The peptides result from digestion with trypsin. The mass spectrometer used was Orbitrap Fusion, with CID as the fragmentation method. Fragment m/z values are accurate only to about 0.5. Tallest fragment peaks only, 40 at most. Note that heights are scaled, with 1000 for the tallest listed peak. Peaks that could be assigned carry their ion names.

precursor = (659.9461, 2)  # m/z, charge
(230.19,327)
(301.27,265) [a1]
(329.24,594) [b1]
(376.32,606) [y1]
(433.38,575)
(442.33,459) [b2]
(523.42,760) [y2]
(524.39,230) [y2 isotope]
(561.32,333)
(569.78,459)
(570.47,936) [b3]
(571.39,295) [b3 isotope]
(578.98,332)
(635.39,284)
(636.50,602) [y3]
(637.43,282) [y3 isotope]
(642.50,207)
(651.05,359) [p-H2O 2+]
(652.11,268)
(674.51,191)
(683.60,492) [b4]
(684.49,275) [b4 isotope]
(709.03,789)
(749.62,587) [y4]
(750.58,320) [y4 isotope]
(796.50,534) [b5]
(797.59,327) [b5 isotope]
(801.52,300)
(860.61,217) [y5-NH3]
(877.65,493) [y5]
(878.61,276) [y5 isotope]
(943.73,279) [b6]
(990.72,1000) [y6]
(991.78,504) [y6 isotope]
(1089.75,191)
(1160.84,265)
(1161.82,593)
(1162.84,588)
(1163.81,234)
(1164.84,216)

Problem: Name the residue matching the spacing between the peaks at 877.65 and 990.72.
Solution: A gap of 113.07 fits leucine or isoleucine (L/I), residue mass 113.08.

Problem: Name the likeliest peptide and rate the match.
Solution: (+229.16)-VIQLLFK(+229.16)
Match confidence: 0.99

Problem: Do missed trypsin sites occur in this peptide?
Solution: Zero.

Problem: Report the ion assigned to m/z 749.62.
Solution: m/z 749.62: y4, the last 4 residues (LLFK), charge 1+.

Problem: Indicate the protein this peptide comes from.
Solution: Chromosome-associated kinesin KIF4A (KIF4A, O95239), residues 118 to 124; it is shared, with other genes numbering 1.